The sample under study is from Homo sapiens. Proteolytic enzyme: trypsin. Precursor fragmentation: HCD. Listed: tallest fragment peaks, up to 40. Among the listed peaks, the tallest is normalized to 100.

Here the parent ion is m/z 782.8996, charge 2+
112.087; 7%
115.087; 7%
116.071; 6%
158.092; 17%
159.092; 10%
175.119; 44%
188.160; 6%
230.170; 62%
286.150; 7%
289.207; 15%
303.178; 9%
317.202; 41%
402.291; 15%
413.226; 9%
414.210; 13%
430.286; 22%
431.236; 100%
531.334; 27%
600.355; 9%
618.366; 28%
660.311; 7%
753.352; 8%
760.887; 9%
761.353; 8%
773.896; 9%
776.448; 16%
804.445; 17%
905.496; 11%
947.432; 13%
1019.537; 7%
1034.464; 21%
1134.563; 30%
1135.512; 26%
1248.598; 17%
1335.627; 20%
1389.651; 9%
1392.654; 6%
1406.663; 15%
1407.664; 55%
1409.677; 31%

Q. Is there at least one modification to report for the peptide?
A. Yes, this peptide has a TMT 6/10/11-plex tag on the N-terminus.

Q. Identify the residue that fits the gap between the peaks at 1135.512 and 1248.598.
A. A gap of 113.086 fits leucine or isoleucine (L/I), residue mass 113.084.

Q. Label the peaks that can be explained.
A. {"175.119": "y1 +R", "303.178": "y3 +GA", "431.236": "y4 +Q", "660.311": "y6 +ND", "761.353": "y7 +T", "947.432": "y8 +W", "1034.464": "y9 +S", "1135.512": "y10 +T", "1248.598": "y11 +L", "317.202": "b1 +[TMT6plex]-S", "430.286": "b2 +L", "531.334": "b3 +T", "618.366": "b4 +S", "804.445": "b5 +W", "905.496": "b6 +T", "1019.537": "b7 +N", "1134.563": "b8 +D", "158.092": "y1-NH3", "286.150": "y3-NH3", "413.226": "y4-H2O", "414.210": "y4-NH3", "600.355": "b4-H2O", "289.207": "a1", "402.291": "a2", "776.448": "a5", "773.896": "precursor-H2O++", "112.087": "R-NH3 immonium", "159.092": "W immonium", "230.170": "whole tag"}

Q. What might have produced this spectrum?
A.
  [TMT6plex]-SLTSWTNDQGAR (99%)

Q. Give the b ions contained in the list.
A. b1, b2, b3, b4, b5, b6, b7 and b8.

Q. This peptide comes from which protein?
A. Zinc finger CCCH-type antiviral protein 1 (ZC3HAV1, Q7Z2W4), residues 361 to 372.

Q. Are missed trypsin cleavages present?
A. No site was missed.

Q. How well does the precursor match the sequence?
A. Compared with the calculated m/z (782.8995), the error amounts to +0.1 ppm.